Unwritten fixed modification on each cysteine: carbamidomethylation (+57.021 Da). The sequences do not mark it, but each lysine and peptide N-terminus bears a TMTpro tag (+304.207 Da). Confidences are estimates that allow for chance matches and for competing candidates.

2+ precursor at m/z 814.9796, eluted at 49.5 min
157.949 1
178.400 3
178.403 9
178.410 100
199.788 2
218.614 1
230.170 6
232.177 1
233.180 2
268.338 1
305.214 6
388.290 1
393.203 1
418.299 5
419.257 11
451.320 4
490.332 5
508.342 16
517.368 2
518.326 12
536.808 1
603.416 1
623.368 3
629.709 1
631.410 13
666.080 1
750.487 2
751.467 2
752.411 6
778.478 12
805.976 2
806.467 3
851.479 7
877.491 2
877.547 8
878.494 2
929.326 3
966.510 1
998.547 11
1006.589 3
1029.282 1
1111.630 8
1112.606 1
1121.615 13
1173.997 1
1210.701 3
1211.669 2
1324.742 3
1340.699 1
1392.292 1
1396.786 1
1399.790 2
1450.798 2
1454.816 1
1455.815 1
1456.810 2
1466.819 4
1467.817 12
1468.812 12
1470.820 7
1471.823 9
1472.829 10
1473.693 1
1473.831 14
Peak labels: y1 451.32, y2 508.34, y3 623.37, y4 752.41, y5 851.48, y6 998.55, y7 1111.63, y8 1210.70, b1 419.26, b2 518.33, b3 631.41, b4 778.48, b5 877.55, b6 1006.59, b7 1121.62, a2 490.33, a3 603.42, a4 750.49, parent-H2O++ 805.98, parent-NH3++ 806.47, cleaved tag 305.21
Ranked matches:
- NVLFVEDGK [firm]
Calculated mass: 1627.9431 Da
Precursor error: +1.0 ppm
Bond coverage: 8 of 8
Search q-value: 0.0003
From protein: AP-2 complex subunit beta (AP2B1, P63010)
Protein's organism: Homo sapiens
Neutral mass: 1627.945 Da
Termini: one end was not made by the enzyme
Residues the ladder does not order: none

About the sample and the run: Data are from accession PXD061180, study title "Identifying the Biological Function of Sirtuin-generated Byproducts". The biological source of the sample is Homo sapiens. Digestion protease: trypsin. The instrument in this experiment was Orbitrap Fusion Lumos; ions were fragmented by HCD.